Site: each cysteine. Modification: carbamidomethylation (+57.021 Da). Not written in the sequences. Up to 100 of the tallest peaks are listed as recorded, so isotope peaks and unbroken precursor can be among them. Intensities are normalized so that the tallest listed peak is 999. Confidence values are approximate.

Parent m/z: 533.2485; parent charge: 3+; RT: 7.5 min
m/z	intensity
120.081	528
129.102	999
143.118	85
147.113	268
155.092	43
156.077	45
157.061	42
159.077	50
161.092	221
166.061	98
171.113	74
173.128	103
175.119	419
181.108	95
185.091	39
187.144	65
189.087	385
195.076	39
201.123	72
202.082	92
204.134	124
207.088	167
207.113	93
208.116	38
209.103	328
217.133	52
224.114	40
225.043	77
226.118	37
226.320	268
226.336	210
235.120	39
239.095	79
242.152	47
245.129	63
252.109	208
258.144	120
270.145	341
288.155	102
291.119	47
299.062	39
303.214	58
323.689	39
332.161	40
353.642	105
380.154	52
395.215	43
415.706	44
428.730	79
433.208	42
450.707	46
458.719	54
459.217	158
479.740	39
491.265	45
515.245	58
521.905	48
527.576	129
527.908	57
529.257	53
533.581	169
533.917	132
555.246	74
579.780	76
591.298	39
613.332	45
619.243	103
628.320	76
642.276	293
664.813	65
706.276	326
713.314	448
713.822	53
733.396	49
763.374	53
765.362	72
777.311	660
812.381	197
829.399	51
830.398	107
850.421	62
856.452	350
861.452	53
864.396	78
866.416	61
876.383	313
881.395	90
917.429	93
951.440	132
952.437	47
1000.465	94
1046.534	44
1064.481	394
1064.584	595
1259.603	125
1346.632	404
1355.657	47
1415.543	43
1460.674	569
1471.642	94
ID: HNSTTSSTSSGGYRR - firm, 99%
Modifications: none
Formula: C62H100N24O26
Precursor error: -0.2 ppm
Share of listed intensity explained: 16%
Bond coverage: 6 of 14
Taxon: Rattus norvegicus
Measured neutral mass: 1596.724 Da
Fragment matches:
175.119 → y1
224.114 → a2
252.109 → b2
527.576 → parent-NH3+++
527.908 → parent-NH3+++ M+1
529.257 → y10++
579.780 → y11++
591.298 → y5-NH3
664.813 → y13-H2O++
765.362 → y7-NH3
866.416 → y8-NH3
1259.603 → y12
1346.632 → y13
1460.674 → y14
Probable second peptide in the scan: STVASCM[Oxidation]HR (2+), giving b2 189.087, b3 288.155, y3 459.217, y4 619.243, y5 706.276, y6 777.311, y7 876.383

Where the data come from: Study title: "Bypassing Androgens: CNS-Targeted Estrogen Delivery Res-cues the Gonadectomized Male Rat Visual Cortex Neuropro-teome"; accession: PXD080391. Species: Rattus norvegicus. The proteins had been digested by trypsin. Source instrument: Orbitrap Exploris 480.